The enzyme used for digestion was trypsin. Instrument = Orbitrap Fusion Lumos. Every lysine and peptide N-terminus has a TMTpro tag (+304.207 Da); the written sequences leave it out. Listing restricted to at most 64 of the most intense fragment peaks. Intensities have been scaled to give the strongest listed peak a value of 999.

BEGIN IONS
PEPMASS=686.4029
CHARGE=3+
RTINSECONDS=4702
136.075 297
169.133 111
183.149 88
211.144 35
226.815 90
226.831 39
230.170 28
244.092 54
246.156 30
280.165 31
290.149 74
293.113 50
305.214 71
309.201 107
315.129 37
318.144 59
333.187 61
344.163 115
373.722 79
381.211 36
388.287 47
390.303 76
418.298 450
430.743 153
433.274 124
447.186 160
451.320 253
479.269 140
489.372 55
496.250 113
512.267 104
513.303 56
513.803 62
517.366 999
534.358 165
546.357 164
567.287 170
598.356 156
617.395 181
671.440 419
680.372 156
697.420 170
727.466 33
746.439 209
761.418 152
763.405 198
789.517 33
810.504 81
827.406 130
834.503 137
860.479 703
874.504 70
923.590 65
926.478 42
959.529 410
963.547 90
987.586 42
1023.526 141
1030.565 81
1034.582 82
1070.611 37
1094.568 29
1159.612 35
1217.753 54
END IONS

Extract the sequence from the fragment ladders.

Precursor record: m/z 686.4029 | charge 3+ | neutral mass 2056.187 Da.

y ladder (C-terminus first), start = water + proton (19.018):
y1 451.320: +432.302 = K(+304.21)
y2 598.356: +147.036 = M(+15.99)
y3 761.418: +163.062 = Y
y4 874.504: +113.086 = L/I
y5 987.586: +113.082 = L/I
Subtract the last y ion from the whole peptide (MH+): 1069.61 = a gap of unknown composition

b ladder, starting at 1.007 for a proton, read from the N-terminus:
b1 433.274: +432.267 = Q with the terminal +304.21
b2 546.357: +113.083 = L/I
b3 617.395: +71.038 = A
b4 746.439: +129.044 = E
b5 860.479: +114.040 = N
b7 1070.611: +210.132 = a gap that could be L/I + P

So far the sequence reads QLAEN[210.132]LLYM[+15.9949]K, with masses in place of the unread parts. I and L are not distinguished.

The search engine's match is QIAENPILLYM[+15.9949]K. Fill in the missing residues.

210.132: PI, 210.137 by calculation
Peptide mass: 2056.189 Da (calculated).

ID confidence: 99%
Peak identities: 136.075 (immonium Y), 305.214 (cleaved tag), 315.129 (int AEN), 381.211 (y3^2+), 433.274 (b1), 451.320 (y1), 534.358 (y2-64), 546.357 (b2), 598.356 (y2), 617.395 (b3), 697.420 (y3-64), 746.439 (b4), 761.418 (y3), 810.504 (y4-64), 860.479 (b5), 874.504 (y4), 923.590 (y5-64), 987.586 (y5), 1070.611 (b7)